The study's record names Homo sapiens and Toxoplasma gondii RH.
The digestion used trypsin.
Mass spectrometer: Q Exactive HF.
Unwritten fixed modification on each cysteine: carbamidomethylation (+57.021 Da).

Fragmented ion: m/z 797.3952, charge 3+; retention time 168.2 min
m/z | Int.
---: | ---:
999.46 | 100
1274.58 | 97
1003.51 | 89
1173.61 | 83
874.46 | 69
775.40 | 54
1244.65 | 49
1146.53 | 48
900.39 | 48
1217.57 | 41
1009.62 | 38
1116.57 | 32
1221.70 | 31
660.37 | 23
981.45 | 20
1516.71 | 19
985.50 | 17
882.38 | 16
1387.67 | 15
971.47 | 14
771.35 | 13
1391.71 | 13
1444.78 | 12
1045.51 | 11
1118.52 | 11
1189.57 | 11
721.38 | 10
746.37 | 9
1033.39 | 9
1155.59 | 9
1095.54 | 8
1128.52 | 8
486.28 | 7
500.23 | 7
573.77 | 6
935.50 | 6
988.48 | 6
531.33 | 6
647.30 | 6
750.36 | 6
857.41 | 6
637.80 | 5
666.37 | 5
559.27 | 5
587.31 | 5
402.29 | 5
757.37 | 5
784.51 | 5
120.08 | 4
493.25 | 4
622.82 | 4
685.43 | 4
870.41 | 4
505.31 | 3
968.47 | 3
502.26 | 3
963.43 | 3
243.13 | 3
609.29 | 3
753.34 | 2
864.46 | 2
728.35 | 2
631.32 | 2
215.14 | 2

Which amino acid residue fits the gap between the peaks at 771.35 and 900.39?
Observed difference: 129.04. Matching residue: glutamate (E). Residue mass: 129.04.

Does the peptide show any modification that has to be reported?
Modifications to report: none.

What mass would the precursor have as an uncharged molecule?
Take the m/z, subtract 1.00728, multiply what remains by 3, and you get 2389.164 Da.

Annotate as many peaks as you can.
402.29 y3+
531.33 y4+
660.37 y5+
775.40 y6+
874.46 y7+
1003.51 y8+
502.26 y8++
1116.57 y9+
1173.61 y10+
587.31 y10++
1244.65 y11+
622.82 y11++
1391.71 y12+
1095.54 y19++
559.27 b5+
771.35 b7+
900.39 b8+
999.46 b9+
500.23 b9++
1146.53 b10+
573.77 b10++
1217.57 b11+
609.29 b11++
1274.58 b12+
637.80 b12++
1387.67 b13+
1516.71 b14+
985.50 y8-H2O+
493.25 y8-H2O++
1155.59 y10-H2O+
753.34 b7-H2O+
882.38 b8-H2O+
981.45 b9-H2O+
1128.52 b10-H2O+
750.36 b14-NH3++
857.41 b16-NH3++
971.47 a9+
1189.57 a11+
215.14 internal LE-CO
243.13 internal LE
120.08 immonium F

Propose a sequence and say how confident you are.
EAAMRPDEVFAGLEVDEEVRK
P(correct): 99%
Could also be: n/a

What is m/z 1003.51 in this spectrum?
m/z 1003.51: y8+, the last 8 residues (EVDEEVRK), charge 1+.